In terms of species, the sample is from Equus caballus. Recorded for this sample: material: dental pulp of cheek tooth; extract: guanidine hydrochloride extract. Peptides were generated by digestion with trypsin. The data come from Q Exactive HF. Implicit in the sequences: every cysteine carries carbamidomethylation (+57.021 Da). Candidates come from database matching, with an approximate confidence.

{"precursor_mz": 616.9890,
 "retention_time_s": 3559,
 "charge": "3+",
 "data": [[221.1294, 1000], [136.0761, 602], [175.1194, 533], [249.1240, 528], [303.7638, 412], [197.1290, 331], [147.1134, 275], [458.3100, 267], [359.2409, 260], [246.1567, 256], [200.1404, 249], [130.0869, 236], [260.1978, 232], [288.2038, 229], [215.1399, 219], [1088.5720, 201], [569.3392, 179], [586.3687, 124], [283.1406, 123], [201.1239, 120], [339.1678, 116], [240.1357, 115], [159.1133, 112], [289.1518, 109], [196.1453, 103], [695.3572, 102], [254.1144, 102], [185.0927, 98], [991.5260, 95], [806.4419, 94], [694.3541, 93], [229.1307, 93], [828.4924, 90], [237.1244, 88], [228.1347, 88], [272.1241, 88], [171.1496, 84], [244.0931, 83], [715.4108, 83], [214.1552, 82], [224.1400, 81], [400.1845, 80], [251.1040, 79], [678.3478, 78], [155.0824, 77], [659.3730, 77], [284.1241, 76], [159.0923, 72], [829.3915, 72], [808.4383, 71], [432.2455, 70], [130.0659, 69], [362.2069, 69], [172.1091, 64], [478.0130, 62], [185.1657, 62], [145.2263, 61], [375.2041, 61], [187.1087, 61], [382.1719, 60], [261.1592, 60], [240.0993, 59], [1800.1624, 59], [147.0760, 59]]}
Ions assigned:
147.11 y1+
260.20 y2+
432.25 y4+
659.37 y6+
806.44 y7+
991.53 y9+
1088.57 y10+
249.12 b2+
362.21 b3+
130.09 y1-NH3+
221.13 a2+
254.11 int. PSS-H2O
272.12 int. PSS
283.14 int. QPG
375.20 int. FNL
400.18 int. PSSQ
Putative peptide: TFIPSSQPGQFNLGDIK (confident, 99%)
Chemical formula: C84H129N21O26 | Theoretical neutral mass: 1847.9418 Da | Mass error: +1.8 ppm | Explained intensity: 34% | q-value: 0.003 | Source protein: Lipocalin 2 (LCN2, A0A9L0SLH9) | Location: 210-226 | Precursor neutral mass: 1847.945 Da